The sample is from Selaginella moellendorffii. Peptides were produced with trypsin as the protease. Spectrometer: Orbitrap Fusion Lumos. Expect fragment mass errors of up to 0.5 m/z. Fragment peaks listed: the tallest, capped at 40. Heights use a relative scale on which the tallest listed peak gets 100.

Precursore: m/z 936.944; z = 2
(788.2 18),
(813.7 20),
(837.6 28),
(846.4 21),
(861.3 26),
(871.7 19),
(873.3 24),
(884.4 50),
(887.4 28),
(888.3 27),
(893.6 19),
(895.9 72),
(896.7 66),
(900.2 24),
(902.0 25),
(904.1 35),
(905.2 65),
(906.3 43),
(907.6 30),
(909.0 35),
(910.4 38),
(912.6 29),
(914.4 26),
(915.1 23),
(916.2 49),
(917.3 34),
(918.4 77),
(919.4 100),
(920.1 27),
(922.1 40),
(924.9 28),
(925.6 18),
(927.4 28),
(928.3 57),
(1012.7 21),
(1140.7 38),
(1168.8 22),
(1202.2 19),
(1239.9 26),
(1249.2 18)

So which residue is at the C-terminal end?
Lysine (K)

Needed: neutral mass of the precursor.
The expression (m/z − 1.00728) × 2 evaluates to 1871.873 Da.

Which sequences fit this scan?
QAVTSM[Oxidation]VQQAM[Oxidation]QYLDK (confidence 0.99)

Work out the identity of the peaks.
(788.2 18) y13++,
(813.7 20) y6+,
(837.6 28) y14++,
(846.4 21) ?,
(861.3 26) ?,
(871.7 19) ?,
(873.3 24) y15++,
(884.4 50) y7+,
(887.4 28) ?,
(888.3 27) ?,
(893.6 19) ?,
(895.9 72) ?,
(896.7 66) ?,
(900.2 24) ?,
(902.0 25) ?,
(904.1 35) ?,
(905.2 65) ?,
(906.3 43) ?,
(907.6 30) ?,
(909.0 35) ?,
(910.4 38) ?,
(912.6 29) ?,
(914.4 26) ?,
(915.1 23) ?,
(916.2 49) ?,
(917.3 34) ?,
(918.4 77) ?,
(919.4 100) ?,
(920.1 27) ?,
(922.1 40) ?,
(924.9 28) ?,
(925.6 18) ?,
(927.4 28) ?,
(928.3 57) precursor-H2O++,
(1012.7 21) y8+,
(1140.7 38) y9+,
(1168.8 22) ?,
(1202.2 19) ?,
(1239.9 26) y10+,
(1249.2 18) ?

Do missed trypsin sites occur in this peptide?
None.